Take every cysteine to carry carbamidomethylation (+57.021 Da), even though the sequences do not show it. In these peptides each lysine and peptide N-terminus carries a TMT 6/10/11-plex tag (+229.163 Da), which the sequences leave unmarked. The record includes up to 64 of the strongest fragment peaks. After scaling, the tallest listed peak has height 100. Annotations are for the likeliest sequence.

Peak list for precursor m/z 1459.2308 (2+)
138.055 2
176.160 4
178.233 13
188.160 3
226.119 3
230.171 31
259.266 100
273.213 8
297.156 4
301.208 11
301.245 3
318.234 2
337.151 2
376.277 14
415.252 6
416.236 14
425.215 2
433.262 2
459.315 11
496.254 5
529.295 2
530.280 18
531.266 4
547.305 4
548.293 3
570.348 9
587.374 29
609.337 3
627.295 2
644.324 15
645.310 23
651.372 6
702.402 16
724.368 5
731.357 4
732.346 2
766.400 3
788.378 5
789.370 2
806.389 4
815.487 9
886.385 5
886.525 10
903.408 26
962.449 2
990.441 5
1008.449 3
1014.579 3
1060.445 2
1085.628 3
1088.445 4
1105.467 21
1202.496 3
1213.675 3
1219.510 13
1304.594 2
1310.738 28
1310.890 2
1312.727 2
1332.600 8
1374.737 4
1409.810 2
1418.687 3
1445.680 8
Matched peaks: [(376.277, "y_1 +K"), (651.372, "y_3 +QM(+15.99)"), (766.400, "y_4 +D"), (1374.737, "y_11"), (301.208, "b_1 +A"), (415.252, "b_2 +N"), (529.295, "b_3 +N"), (644.324, "b_4 +N(+0.98)"), (731.357, "b_5 +S"), (788.378, "b_6 +G"), (903.408, "b_7 +N(+0.98)"), (990.441, "b_8 +S"), (459.315, "y_2-CH4SO"), (587.374, "y_3-CH4SO"), (702.402, "y_4-CH4SO"), (815.487, "y_5-CH4SO"), (886.525, "y_6-CH4SO"), (1014.579, "y_7-CH4SO"), (1085.628, "y_8-CH4SO"), (1213.675, "y_10-CH4SO"), (1310.738, "y_11-CH4SO"), (1409.810, "y_12-CH4SO"), (627.295, "b_4-NH3"), (886.385, "b_7-NH3"), (273.213, "a_1"), (962.449, "a_8"), (226.119, "internal-PGA"), (297.156, "internal-PGAA"), (425.215, "internal-PGAAQ"), (496.254, "internal-PGAAQA"), (230.171, "tag ion")]
Match: ANNN(+0.98)SGN(+0.98)SNNLLVPGAAQAIDQM(+15.99)K - doubtful, 35%; ANN(+0.98)NSGN(+0.98)SNNLLVPGAAQAIDQM(+15.99)K - doubtful, 30%; AN(+0.98)NNSGN(+0.98)SNNLLVPGAAQAIDQM(+15.99)K - doubtful, 20%
Positional isomers that this scan does not fully resolve.
Precursor neutral mass: 2916.447 Da

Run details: Species of origin: Bacillus subtilis PY79. Experimental condition: strain: PY79; material: mature spores; extract: high pH reversed-phase peptide fraction; fraction: 2. The digestion used trypsin. Instrument | Orbitrap Fusion.